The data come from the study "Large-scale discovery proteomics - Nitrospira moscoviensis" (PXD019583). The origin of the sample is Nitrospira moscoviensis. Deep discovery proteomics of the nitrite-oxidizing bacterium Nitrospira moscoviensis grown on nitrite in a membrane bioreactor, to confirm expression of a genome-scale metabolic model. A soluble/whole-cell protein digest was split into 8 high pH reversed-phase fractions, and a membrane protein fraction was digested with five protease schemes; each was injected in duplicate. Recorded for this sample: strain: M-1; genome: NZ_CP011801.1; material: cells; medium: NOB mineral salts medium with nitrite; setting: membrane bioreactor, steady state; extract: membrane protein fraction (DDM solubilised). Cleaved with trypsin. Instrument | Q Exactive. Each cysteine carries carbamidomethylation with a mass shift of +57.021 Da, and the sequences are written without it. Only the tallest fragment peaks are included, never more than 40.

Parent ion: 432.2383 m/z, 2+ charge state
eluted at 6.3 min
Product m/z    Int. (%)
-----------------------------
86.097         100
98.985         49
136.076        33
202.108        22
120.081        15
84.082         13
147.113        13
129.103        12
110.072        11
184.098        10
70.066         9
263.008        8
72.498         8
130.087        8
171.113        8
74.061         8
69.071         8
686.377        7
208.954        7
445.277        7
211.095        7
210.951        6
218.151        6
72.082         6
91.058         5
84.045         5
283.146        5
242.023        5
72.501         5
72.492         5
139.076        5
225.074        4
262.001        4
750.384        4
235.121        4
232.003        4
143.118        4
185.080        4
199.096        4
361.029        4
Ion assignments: y1 +K = 147.113, y2 +A = 218.151, y5 +AGV = 445.277, y8 +GTM(ox) = 750.384, b2 +IG = 171.113, y1-H2O = 129.103, y1-NH3 = 130.087, a2 = 143.118, imm(V) = 72.082, imm(T) = 74.061, imm(K-NH3) = 84.082, imm(L/I) = 86.097
Proposed peptide: IGTM(ox)AGVAK (confidence 99%)
Modified residues: oxidation on M4 | Matched intensity: 42% | From protein: Cell division protein FtsX (NITMOv2_3560, A0A0K2GH69) | Organism: Nitrospira moscoviensis | Neutral mass: 862.462 Da | Order not fixed by the main ion series: T3-M4, A5-V7